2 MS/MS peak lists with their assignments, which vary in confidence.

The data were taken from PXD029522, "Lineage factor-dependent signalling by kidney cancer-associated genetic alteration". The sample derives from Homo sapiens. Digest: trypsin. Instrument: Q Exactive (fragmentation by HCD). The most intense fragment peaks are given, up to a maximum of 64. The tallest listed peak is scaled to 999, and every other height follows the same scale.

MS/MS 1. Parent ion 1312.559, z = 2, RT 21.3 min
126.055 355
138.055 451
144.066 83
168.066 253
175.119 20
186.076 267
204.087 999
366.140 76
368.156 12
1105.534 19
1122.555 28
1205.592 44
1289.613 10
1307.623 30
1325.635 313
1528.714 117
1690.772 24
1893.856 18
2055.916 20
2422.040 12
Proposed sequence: no reliable match

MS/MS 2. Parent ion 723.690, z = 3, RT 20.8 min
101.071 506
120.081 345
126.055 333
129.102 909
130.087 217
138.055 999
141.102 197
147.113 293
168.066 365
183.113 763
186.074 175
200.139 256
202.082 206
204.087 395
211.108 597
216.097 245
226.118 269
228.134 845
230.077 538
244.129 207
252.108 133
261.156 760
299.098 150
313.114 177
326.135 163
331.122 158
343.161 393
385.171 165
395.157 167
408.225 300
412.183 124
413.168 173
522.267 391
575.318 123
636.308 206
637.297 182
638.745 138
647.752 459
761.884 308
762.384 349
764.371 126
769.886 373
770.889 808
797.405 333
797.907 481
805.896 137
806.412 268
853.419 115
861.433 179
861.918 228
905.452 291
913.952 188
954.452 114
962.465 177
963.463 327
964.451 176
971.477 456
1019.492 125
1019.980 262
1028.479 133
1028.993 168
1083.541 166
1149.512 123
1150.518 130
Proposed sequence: no peptide assigned